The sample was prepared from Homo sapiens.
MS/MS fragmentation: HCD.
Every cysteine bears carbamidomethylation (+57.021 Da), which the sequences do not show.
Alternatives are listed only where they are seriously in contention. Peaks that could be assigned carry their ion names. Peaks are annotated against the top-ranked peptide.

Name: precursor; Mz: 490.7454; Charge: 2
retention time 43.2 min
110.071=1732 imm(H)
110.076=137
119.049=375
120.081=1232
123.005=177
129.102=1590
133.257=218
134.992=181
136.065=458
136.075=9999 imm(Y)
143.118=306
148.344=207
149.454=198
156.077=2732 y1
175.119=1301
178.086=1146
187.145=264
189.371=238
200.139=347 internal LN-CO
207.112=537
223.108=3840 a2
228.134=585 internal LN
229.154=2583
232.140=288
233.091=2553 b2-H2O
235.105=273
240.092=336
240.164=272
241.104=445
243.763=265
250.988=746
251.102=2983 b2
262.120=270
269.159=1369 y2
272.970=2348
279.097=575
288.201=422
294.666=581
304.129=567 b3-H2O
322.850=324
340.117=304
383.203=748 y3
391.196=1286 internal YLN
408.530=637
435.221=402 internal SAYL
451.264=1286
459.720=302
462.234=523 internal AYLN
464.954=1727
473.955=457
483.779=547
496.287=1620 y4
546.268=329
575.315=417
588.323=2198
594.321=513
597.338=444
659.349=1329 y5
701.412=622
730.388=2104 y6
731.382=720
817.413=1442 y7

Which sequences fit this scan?
YSAYLNIH, very high, 99%

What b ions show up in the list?
b2.

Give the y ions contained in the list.
y1, y2, y3, y4, y5, y6 and y7.

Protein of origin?
Zinc finger protein 266 (ZNF266, Q14584), residues 223 to 230.

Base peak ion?
That peak, m/z 136.075, is imm(Y): the immonium ion of tyrosine.